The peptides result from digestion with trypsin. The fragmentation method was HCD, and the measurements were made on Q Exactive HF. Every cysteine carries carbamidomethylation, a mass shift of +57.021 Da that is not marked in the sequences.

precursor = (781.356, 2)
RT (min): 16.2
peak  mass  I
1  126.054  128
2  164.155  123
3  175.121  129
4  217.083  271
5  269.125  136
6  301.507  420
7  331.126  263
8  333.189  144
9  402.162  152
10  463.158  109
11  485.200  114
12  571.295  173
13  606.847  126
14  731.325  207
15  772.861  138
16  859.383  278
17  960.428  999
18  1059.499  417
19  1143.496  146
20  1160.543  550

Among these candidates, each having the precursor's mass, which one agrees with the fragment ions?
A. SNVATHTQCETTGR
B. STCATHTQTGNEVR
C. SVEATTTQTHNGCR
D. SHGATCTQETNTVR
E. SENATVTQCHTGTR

E fits best. Compare the matched b and y ions: 2 for A, 1 for B, 1 for C, 1 for D and 11 for E.

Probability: 99%
Ions assigned:
* 175.121 = y1
* 217.083 = b2
* 331.126 = b3
* 333.189 = y3
* 402.162 = b4
* 485.200 = b5-H2O
* 571.295 = y5
* 731.325 = y6
* 859.383 = y7
* 960.428 = y8
* 1059.499 = y9
* 1160.543 = y10